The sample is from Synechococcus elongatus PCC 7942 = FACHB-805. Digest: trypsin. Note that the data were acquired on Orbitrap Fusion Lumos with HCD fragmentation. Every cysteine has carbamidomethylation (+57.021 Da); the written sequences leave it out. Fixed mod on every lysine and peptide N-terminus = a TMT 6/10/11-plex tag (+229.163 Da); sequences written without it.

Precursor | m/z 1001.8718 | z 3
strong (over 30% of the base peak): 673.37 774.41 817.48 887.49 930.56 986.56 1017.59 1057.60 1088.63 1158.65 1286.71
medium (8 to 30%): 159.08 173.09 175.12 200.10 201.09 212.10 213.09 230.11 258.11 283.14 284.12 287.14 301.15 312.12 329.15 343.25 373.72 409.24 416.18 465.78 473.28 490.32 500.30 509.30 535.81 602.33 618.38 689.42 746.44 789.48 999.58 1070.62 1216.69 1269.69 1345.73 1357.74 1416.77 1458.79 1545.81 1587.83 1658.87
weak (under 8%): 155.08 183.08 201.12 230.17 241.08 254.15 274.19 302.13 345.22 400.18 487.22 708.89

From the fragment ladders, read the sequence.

Neutral precursor mass: 3002.594 Da, from m/z 1001.8718 at charge 3+.

y ladder as read from the C-terminus, with water plus a proton (19.018) as the base:
y1 175.12: +156.10 = R
y2 274.19: +99.07 = V
y3 345.22: +71.03 = A
y4 473.28: +128.06 = Q
y5 602.33: +129.05 = E
y6 673.37: +71.04 = A
y7 774.41: +101.04 = T
y8 887.49: +113.08 = L/I
y9 986.56: +99.07 = V
y10 1057.60: +71.04 = A
y11 1158.65: +101.05 = T
y12 1286.71: +128.06 = Q
y13 1357.74: +71.03 = A
y14 1458.79: +101.05 = T
y15 1587.83: +129.04 = E
y16 1658.87: +71.04 = A
MH+ exceeds the last y ion by 1344.73, corresponding to residues left unassigned

The b ladder begins at 1.007 (a proton) and is read from the N-terminus:
b1 343.25: +342.24 = L/I with the terminal +229.16
b2 490.32: +147.07 = F
b3 618.38: +128.06 = Q
b4 689.42: +71.04 = A
b5 746.44: +57.02 = G
b6 817.48: +71.04 = A
b7 930.56: +113.08 = L/I
b8 1017.59: +87.03 = S
b9 1088.63: +71.04 = A
b10 1216.69: +128.06 = Q
b11 1345.73: +129.04 = E
b12 1416.77: +71.04 = A
b13 1545.81: +129.04 = E

The matched sequence, LFQAGAISAQEAETAQTAVLTAEQAVR, has a theoretical mass of 3002.588 Da. The masses do not tell L from I, so that choice is not read from the ladders.

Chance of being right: 0.99
Labelled peaks: 175.12 y1, 274.19 y2, 345.22 y3, 473.28 y4, 602.33 y5, 673.37 y6, 774.41 y7, 887.49 y8, 986.56 y9, 1057.60 y10, 1158.65 y11, 1286.71 y12, 1357.74 y13, 1458.79 y14, 1587.83 y15, 1658.87 y16, 343.25 b1, 490.32 b2, 618.38 b3, 689.42 b4, 746.44 b5, 817.48 b6, 930.56 b7, 1017.59 b8, 1088.63 b9, 1216.69 b10, 1345.73 b11, 1416.77 b12, 1545.81 b13, 1269.69 y12-NH3, 999.58 b8-H2O, 1070.62 b9-H2O, 789.48 a6, 155.08 internal-TA-H2O, 159.08 internal-SA, 173.09 internal-TA, 183.08 internal-EA-H2O, 200.10 internal-QA, 201.09 internal-EA, 201.12 internal-IS, 212.10 internal-QT-H2O, 230.11 internal-QT, 258.11 internal-QE, 283.14 internal-TAQ-H2O, 284.12 internal-AET-H2O, 287.14 internal-SAQ, 301.15 internal-TAQ, 302.13 internal-AET, 329.15 internal-AQE, 400.18 internal-AQEA, 416.18 internal-SAQE, 230.17 intact tag